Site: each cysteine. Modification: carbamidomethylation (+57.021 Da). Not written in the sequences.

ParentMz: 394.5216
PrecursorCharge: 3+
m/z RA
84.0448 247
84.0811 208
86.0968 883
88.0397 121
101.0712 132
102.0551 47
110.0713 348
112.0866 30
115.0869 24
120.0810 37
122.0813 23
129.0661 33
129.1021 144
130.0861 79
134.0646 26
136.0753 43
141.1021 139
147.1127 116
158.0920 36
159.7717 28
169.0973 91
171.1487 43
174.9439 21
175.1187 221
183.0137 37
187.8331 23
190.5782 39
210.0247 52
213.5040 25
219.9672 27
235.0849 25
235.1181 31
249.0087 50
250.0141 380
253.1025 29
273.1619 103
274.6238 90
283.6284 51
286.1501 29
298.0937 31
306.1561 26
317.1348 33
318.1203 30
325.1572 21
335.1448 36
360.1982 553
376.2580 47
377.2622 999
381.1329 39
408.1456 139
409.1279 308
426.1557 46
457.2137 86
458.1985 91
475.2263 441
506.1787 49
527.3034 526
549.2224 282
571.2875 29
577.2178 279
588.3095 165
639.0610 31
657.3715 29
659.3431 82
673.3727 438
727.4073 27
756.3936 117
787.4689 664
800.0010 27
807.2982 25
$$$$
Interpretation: QCHPALDGQR
Certainty: 99%
Formula: C47H76N18O16S; Calculated monoisotopic mass: 1180.5407 Da; Matched intensity: 49%; Bond coverage: 6 of 9; Source protein: Insulin-like growth factor-binding protein 4 (IGFBP4, P22692); Location: 214-223; Taxon: Homo sapiens
Peak identities:
imm(Q-NH3)	84.0448
imm(L/I)	86.0968
imm(D)	88.0397
a1	101.0712
imm(H)	110.0713
imm(R-NH3)	112.0866
PA-CO internal	141.1021
y1-NH3	158.0920
PA internal	169.0973
y1	175.1187
HP internal	235.1181
b4-H2O++	253.1025
y2-NH3	286.1501
CH internal	298.0937
HPA internal	306.1561
y3	360.1982
b3-H2O	408.1456
b3-NH3	409.1279
b3	426.1557
y4-H2O	457.2137
y4-NH3	458.1985
y4	475.2263
b4-NH3	506.1787
y5-NH3	571.2875
b5-NH3	577.2178
y5	588.3095
y6	659.3431
y7	756.3936

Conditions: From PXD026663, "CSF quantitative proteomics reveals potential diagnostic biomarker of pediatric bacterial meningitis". organism=Homo sapiens. The sample: material: cerebrospinal fluid. Proteins were proteolysed with trypsin. Which instrument? Q Exactive. Charge deconvolution was applied to those fragments whose charge was readable.